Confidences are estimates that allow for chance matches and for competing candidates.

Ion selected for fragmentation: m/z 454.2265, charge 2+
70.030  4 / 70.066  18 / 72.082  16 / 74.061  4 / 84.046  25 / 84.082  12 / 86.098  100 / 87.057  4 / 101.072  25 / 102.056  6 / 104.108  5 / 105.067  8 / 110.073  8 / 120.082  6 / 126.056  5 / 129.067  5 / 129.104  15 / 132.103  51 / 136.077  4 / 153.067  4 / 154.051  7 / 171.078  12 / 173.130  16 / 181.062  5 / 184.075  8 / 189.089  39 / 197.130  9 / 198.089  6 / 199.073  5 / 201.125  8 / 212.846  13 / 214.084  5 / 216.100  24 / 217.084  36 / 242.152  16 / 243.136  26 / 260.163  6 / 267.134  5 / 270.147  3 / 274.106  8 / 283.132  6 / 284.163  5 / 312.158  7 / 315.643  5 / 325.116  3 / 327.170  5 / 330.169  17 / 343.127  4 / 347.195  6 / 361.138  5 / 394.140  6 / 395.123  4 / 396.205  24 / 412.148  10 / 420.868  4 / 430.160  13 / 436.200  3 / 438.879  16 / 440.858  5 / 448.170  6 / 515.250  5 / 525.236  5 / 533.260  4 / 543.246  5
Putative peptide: SEGSSISQL (prob. 99%)
Modifications: none | Molecular formula: C36H62N10O17 | Calculated monoisotopic mass: 906.4294 Da | Backbone bonds with an ion: 7 of 8 | Source protein: Ribosomal RNA processing protein 1 homolog B (RRP1B, Q14684) | Position in protein: 335-343 | Taxon: Homo sapiens | Order not fixed by the main ion series: S1-E2
Explained peaks: 84.046 -> immonium E-H2O; 86.098 -> immonium L/I; 101.072 -> immonium Q; 102.056 -> immonium E; 132.103 -> y(1); 173.130 -> internal SI-CO; 189.089 -> a(2); 198.089 -> internal SQ-H2O; 199.073 -> b(2)-H2O; 201.125 -> internal SI; 216.100 -> internal SQ; 217.084 -> b(2); 242.152 -> y(2)-H2O; 243.136 -> y(2)-NH3; 260.163 -> y(2); 274.106 -> b(3); 330.169 -> y(3)-NH3; 343.127 -> b(4)-H2O; 347.195 -> y(3); 361.138 -> b(4); 430.160 -> b(5)-H2O; 448.170 -> b(5); 543.246 -> b(6)-H2O

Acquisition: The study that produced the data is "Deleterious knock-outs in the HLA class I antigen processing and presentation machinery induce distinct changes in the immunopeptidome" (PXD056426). The sample analysed here came from Homo sapiens. Sample details: strain: HAP1; material: cultured cells; extract: HLA class I immunopeptides (W6/32 immunoprecipitation). The experiment did not involve protease digestion of the sample. Instrument: Q Exactive HF, HCD.